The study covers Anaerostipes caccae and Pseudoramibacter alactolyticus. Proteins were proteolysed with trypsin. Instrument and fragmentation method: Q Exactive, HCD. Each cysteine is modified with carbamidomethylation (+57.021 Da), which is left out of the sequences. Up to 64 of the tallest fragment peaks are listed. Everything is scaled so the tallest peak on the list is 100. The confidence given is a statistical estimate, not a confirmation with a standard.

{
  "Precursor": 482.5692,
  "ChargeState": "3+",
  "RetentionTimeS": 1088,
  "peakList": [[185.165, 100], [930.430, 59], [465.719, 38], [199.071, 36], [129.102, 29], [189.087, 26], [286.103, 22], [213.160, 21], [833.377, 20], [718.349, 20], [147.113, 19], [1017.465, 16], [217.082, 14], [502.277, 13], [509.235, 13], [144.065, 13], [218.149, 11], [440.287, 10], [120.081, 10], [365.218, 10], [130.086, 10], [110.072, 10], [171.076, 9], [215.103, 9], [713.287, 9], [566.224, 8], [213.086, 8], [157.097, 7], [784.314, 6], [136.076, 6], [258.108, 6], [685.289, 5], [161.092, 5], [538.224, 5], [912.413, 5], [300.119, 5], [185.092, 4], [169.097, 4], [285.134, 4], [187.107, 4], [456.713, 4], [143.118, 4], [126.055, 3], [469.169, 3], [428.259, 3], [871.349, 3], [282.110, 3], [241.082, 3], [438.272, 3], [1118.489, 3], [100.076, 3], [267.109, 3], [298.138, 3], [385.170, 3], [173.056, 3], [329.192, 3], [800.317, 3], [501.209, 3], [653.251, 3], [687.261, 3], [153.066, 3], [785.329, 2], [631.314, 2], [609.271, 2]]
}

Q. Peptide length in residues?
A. 13 amino acid residues.

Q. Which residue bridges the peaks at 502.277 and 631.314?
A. The gap comes to 129.037. The residue that fits is glutamate (E), residue mass 129.043.

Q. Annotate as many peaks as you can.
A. imm H at 110.072, imm F at 120.081, y1-H2O at 129.102, y1-NH3 at 130.086, y1 at 147.113, internal SP-CO at 157.097, internal TS-CO at 161.092, internal TS-H2O at 171.076, internal SP at 185.092, a2 at 185.165, internal VD-CO at 187.107, internal TS at 189.087, internal DT-H2O at 199.071, internal PD at 213.086, b2 at 213.160, internal VD at 215.103, internal DT at 217.082, y2 at 218.149, internal EH at 267.109, internal SPD-H2O at 282.110, internal HF at 285.134, internal SPD at 300.119, y3 at 365.218, y8-H2O^2 at 456.713, y8^2 at 465.719, internal DSEH at 469.169, internal SEHF at 501.209, y4 at 502.277, y9^2 at 509.235, y5 at 631.314, internal PDSEHF at 713.287, y6 at 718.349, y7 at 833.377, y8-H2O at 912.413, y8 at 930.430, y9 at 1017.465

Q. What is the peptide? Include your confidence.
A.
1. LVDTSPDSEHFAK | 0.99

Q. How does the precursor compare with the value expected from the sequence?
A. Against the calculated m/z of 482.5684, the error is +1.6 ppm.

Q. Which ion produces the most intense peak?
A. m/z 185.165 = a2; the first 2 residues (LV), charge 1+, minus CO.

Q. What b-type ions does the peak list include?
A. b2.